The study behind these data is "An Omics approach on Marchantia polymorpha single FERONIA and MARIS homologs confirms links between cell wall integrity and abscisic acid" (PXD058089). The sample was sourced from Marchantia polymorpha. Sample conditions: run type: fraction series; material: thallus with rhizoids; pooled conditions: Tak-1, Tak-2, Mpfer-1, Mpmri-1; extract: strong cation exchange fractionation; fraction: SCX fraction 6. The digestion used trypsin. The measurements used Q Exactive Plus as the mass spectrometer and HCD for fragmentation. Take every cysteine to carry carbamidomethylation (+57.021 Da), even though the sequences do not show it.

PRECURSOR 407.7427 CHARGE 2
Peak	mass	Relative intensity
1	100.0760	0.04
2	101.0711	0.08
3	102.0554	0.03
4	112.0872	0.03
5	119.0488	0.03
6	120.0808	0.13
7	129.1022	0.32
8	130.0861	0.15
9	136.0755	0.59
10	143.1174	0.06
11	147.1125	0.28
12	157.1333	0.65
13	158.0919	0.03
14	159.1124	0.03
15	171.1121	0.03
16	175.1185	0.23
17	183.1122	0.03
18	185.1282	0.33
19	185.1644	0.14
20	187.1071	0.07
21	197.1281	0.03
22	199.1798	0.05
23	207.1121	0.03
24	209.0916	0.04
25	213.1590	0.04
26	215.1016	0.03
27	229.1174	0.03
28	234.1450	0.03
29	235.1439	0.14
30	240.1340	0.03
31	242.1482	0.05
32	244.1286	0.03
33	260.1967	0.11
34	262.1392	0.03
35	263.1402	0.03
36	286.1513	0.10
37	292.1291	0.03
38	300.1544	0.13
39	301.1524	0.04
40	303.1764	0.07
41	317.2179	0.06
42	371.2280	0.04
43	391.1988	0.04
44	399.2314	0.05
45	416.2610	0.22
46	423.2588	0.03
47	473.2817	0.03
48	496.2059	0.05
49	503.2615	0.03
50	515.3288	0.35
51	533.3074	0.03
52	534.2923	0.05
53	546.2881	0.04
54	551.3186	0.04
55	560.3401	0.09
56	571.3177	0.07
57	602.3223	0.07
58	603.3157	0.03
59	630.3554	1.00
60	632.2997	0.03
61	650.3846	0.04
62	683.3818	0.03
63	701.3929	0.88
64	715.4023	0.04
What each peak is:
| m/z | ion |
|---|---|
| 175.1185 | y1 +R |
| 303.1764 | y2 +Q |
| 416.2610 | y3 +I |
| 515.3288 | y4 +V |
| 630.3554 | y5 +D |
| 701.3929 | y6 +A |
| 185.1282 | b2 +IA |
| 300.1544 | b3 +D |
| 158.0919 | y1-NH3 |
| 286.1513 | y2-NH3 |
| 683.3818 | y6-H2O |
| 157.1333 | a2 |
| 185.1644 | int(VI-CO) |
| 187.1071 | int(DV-CO) |
| 213.1590 | int(VI) |
| 215.1016 | int(DV) |
| 242.1482 | int(IQ) |
| 101.0711 | immonium Q |
| 112.0872 | immonium R-NH3 |
Hits:
1. IADVIQR | very likely, 85%
2. LADVIQR | long shot, 15%
Mass alone cannot separate the I and L versions.
Calculated monoisotopic mass: 813.4709 Da
Precursor error: -0.0 ppm
Matched intensity: 58%
Cleavages seen: 6 of 6
Precursor neutral mass: 813.471 Da